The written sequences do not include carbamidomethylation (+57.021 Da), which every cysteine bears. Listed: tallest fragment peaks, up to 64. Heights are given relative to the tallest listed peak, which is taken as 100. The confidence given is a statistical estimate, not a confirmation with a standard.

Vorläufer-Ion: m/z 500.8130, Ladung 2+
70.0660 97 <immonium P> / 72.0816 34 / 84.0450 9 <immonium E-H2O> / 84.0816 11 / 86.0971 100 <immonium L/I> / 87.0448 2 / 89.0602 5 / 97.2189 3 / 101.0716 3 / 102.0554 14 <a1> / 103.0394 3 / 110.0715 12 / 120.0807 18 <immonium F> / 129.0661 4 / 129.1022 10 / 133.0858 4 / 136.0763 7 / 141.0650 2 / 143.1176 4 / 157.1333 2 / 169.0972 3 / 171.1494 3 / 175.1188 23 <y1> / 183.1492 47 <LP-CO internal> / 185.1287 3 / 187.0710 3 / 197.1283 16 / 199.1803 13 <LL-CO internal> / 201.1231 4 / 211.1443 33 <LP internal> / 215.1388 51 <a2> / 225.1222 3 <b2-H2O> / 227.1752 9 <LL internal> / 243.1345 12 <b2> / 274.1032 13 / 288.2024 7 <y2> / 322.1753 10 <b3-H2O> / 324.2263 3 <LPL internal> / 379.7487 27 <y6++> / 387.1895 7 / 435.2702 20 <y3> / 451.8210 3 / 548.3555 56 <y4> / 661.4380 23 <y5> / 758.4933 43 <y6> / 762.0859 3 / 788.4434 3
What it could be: {"ELPLLFIR": 0.99}
PTMs: none; Formula: C49H81N11O11; Precursor mass error: -0.3 ppm; Share of listed intensity explained: 79%; Bond coverage: 6 of 7; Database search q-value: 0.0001; From protein: Phosphoglycerate mutase family protein (MXAN_4780, Q1D331); Position in protein: 5-12; Neutral mass: 999.611 Da

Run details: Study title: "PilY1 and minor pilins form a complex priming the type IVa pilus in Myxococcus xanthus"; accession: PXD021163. Taxon: Myxococcus xanthus DK 1622. The proteins underwent trypsin digestion. Acquisition was done on Q Exactive.